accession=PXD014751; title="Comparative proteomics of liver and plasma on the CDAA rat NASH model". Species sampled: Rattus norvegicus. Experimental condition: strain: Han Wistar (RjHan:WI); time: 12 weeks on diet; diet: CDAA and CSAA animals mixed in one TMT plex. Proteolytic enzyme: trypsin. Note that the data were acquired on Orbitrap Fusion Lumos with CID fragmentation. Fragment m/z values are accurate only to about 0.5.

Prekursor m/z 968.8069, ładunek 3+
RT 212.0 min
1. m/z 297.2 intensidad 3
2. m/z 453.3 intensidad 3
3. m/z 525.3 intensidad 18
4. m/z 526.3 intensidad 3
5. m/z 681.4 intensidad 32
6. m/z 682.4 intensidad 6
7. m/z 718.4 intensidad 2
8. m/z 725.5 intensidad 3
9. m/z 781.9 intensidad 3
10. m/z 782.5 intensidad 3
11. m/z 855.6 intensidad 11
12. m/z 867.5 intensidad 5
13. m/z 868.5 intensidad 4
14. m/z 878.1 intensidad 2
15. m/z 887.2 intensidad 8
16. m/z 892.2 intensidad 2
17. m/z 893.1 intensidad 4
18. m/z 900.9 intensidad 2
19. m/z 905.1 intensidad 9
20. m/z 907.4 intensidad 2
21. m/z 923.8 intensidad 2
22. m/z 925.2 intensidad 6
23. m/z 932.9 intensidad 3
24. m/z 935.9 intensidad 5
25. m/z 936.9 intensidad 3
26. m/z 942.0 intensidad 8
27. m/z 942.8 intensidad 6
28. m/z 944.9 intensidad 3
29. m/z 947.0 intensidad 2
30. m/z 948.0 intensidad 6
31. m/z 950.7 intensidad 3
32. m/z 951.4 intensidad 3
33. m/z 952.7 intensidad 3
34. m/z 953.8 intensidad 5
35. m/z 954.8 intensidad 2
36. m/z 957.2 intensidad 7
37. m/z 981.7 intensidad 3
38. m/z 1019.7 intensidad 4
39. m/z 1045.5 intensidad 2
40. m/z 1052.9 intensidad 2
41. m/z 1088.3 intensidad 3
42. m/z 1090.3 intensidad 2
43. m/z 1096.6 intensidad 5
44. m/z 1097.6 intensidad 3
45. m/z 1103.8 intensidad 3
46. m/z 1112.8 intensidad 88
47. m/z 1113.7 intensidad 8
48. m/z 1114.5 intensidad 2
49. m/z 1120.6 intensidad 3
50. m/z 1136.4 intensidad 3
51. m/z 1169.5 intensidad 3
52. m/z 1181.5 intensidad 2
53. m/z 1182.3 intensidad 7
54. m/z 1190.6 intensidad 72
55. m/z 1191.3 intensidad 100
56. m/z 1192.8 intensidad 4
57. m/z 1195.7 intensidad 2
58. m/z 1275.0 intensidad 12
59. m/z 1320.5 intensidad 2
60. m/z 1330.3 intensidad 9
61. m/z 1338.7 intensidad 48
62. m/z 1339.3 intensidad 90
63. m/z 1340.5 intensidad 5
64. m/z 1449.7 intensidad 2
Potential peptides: {"[TMT6plex]-LNFNSEGEAEELM[Oxidation]VDNWRPAQPL": "very strong, 99%"}
Molecular formula: C124[13C]4H195N32[15N]O42S | Monoisotopic mass: 2903.3963 Da | Mass error: +0.9 ppm | Explained intensity: 50% | Bond coverage: 12 of 22 | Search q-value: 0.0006 | Measured neutral mass: 2903.399 Da | Specificity: one end was not made by the enzyme | Residues the ladder does not order: L1-N4, S5-E8, A9-E11, P19-A20, P22-L23
Explained peaks: 525.3 (y5), 526.3 (y5 M+1), 681.4 (y6), 682.4 (y6 M+1), 718.4 (b4), 725.5 (b11²⁺), 781.9 (b12²⁺), 855.6 (b13²⁺), 867.5 (y7), 868.5 (y7 M+1), 893.1 (y15²⁺), 905.1 (b14²⁺), 981.7 (y8), 1096.6 (y9), 1097.6 (y9 M+1), 1112.8 (b17²⁺), 1120.6 (b8), 1190.6 (b18²⁺), 1195.7 (y10), 1275.0 (b20²⁺), 1338.7 (b21²⁺), 1449.7 (b11)